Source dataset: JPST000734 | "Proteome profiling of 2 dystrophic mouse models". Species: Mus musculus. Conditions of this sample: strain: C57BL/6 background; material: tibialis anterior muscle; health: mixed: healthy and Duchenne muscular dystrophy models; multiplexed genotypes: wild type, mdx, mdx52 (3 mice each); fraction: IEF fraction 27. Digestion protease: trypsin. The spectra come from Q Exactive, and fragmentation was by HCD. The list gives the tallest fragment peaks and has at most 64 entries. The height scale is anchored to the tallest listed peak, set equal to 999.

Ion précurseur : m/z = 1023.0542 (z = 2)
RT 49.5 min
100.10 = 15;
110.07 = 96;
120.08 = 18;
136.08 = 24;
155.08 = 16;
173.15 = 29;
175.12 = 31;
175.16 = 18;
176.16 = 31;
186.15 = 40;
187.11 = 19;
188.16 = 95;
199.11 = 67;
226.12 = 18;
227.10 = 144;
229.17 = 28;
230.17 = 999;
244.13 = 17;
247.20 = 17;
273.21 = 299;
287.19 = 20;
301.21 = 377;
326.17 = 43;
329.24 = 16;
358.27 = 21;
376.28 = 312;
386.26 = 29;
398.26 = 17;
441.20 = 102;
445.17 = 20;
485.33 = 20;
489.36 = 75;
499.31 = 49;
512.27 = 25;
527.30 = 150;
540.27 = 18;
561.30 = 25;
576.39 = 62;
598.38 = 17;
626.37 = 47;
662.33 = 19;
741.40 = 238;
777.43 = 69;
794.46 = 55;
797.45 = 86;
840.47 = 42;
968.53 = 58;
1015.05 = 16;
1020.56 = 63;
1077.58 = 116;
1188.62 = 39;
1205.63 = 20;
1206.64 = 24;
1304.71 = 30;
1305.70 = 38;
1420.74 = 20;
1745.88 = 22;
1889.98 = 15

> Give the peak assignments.
y(1) (376.28) | y(2) (489.36) | y(3) (576.39) | y(4) (794.46) | y(6) (1020.56) | y(7) (1077.58) | y(8) (1205.63) | y(9) (1304.71) | b(1) (301.21) | b(2) (398.26) | b(3) (527.30) | b(4) (626.37) | b(5) (741.40) | b(6) (840.47) | b(7) (968.53) | y(1)-H2O (358.27) | y(4)-NH3 (777.43) | y(8)-NH3 (1188.62) | a(1) (273.21) | a(3) (499.31) | a(4) (598.38) | int. GP (155.08) | int. PE-CO (199.11) | int. PE (227.10) | int. PEV (326.17) | int. PEVD (441.20) | int. PEW[Dioxidation] (445.17) | int. PEVDV (540.27) | tag ion (230.17) | y(8) isotope (1206.64)

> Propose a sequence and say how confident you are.
[TMT6plex]-APEVDVQGPEW[Dioxidation]SLK[TMT6plex]
Confidence in the match: 90%

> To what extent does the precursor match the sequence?
The error is +2.7 ppm relative to the theoretical m/z of 1023.0514.

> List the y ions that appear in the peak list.
y1, y2, y3, y4, y6, y7, y8 and y9.